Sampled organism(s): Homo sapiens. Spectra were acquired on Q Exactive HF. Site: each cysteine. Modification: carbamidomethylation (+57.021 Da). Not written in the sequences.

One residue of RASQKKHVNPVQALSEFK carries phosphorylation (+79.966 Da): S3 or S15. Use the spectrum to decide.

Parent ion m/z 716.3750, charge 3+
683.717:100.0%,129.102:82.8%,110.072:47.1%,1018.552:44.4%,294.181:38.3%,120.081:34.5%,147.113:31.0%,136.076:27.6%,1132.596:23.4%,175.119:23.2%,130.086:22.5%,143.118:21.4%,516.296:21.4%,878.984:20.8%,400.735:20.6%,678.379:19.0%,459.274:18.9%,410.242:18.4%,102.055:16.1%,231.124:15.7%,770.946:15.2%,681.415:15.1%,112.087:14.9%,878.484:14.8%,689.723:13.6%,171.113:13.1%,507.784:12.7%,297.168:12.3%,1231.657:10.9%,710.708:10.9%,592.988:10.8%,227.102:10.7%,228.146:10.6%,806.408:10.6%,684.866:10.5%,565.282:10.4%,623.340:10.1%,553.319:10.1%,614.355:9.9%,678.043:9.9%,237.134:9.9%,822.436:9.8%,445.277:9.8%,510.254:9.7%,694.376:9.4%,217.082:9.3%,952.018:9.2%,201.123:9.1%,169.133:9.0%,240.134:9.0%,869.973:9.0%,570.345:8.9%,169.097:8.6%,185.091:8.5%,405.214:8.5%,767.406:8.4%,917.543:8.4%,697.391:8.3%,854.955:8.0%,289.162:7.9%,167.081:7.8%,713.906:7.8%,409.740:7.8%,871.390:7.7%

Looking at y9 at 1018.552, y10 at 1132.596 and y11 at 1231.657, the match is with S3, not with S15. Modified at S3: RAS[Phospho]QKKHVNPVQALSEFK.

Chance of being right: 0.99
Labelled peaks: 102.055: immonium E, 110.072: immonium H, 112.087: immonium R-17, 120.081: immonium F, 129.102: y1-18, 130.086: y1-17, 147.113: y1, 201.123: int LS, 217.082: int SE, 228.146: b2, 237.134: int HV, 294.181: y2, 297.168: b3-98, 405.214: y3-18, 409.740: b7-98^2+, 410.242: int VNPV, 459.274: b8-98^2+, 510.254: y4, 516.296: b9-98^2+, 553.319: b5-98, 565.282: b9^2+, 614.355: b11-98^2+, 623.340: y5, 678.379: b12-98^2+, 681.415: b6-98, 683.717: precursor-98^3+, 684.866: y12^2+, 694.376: y6, 710.708: precursor-17^3+, 713.906: b13-98^2+, 822.436: y7, 878.484: b16-98^2+, 878.984: b16-98^2+ isotope, 917.543: b8-98, 952.018: b17-98^2+, 1018.552: y9, 1132.596: y10, 1231.657: y11